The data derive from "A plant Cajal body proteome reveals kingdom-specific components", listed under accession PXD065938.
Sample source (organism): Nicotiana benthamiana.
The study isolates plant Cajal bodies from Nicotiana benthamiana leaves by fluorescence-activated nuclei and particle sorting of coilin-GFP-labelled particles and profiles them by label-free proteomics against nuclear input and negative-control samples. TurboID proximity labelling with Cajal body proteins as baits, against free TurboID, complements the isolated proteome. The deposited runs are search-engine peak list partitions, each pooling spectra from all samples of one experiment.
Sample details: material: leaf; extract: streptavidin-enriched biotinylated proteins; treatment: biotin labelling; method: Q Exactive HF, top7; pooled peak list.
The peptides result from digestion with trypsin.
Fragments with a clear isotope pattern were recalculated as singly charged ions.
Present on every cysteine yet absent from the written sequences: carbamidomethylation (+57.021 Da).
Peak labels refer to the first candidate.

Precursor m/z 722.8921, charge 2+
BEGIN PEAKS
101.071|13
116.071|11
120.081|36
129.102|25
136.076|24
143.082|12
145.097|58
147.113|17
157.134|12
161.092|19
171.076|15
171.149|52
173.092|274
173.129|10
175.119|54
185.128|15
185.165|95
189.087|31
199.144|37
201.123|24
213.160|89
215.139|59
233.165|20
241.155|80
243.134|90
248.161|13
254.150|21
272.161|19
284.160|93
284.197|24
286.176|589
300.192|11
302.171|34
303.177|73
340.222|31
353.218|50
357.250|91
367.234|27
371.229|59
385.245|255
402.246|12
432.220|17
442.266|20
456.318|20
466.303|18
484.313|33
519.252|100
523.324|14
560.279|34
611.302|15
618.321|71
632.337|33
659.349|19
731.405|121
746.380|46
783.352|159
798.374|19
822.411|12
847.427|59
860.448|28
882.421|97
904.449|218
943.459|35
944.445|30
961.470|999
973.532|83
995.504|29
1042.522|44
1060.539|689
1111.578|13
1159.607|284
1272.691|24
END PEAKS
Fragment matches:
  101.071 imm(Q)
  145.097 a2
  157.134 internal AI-CO
  171.149 internal VV-CO
  173.092 b2
  173.129 internal IS-CO
  175.119 y1
  185.128 internal AI
  185.165 internal IV-CO
  199.144 internal VV
  201.123 internal IS
  213.160 internal IV
  284.197 internal AIV
  286.176 b3
  303.177 y2
  357.250 a4
  367.234 b4-H2O
  385.245 b4
  432.220 y3
  456.318 a5
  466.303 b5-H2O
  484.313 b5
  519.252 y4
  523.324 b6-H2O
  632.337 y5
  746.380 y6
  847.427 y7
  904.449 y8
  943.459 y9-H2O
  944.445 y9-NH3
  961.470 y9
  1042.522 y10-H2O
  1060.539 y10
  1159.607 y11
  1272.691 y12
Best match: TAIVVGGTNISEQR
How sure: 99%
Mods: none; Precursor error: +1.0 ppm; Matched intensity: 75%; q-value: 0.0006; Observed mass: 1443.770 Da; Order taken from the database: T1-A2